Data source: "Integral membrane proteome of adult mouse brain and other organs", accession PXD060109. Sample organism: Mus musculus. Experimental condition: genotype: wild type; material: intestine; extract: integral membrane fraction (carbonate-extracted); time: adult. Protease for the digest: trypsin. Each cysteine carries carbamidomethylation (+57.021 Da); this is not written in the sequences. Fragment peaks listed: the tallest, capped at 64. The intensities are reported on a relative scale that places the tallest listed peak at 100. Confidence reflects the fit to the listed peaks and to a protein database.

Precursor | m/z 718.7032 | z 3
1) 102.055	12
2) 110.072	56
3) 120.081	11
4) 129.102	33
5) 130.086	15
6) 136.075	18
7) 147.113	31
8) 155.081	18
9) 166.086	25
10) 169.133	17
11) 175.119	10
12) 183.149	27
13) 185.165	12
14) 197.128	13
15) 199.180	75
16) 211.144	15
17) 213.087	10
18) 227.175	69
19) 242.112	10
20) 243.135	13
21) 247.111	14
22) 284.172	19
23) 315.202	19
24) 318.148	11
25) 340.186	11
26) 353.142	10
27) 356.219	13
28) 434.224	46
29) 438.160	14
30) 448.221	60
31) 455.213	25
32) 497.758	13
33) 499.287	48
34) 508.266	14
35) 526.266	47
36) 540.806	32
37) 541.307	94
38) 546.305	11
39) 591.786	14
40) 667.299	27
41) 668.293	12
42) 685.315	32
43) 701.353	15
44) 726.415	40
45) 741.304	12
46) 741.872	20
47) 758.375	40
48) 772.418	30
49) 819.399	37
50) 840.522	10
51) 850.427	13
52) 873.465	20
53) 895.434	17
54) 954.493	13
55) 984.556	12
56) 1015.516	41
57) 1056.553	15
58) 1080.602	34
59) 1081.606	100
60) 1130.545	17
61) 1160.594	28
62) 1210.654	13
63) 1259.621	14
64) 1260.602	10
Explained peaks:
ion	m/z
y1	147.113
y7	772.418
y8	873.465
y11	1160.594
b5	701.353
b6	758.375
b7	895.434
b7²⁺	448.221
b8²⁺	497.758
b9²⁺	526.266
b10²⁺	591.786
y1-H2O	129.102
y1-NH3	130.086
Imm-E	102.055
Imm-H	110.072
Proposed peptide: RNWLMGHVGMVTPTEQGLK
Chance of being right: 99%
Alternatives: none
Modified residues: none; Elemental formula: C94H152N28O26S2; Precursor error: +0.2 ppm; Cleavages seen: 9 of 18; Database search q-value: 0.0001; Source protein: Leukotriene-B4 omega-hydroxylase 3 (Cyp4f14, Q9EP75); Species: Mus musculus; Residues the ladder does not order: R1-M5, P13-L18
Another precursor seems to contribute: LLEPGSLGGIPSPAK, charge 2, m/z 718.41; its peaks: b2 227.175, y3 315.202, b3 356.219, y5 499.287, y8 726.415, y12 1080.602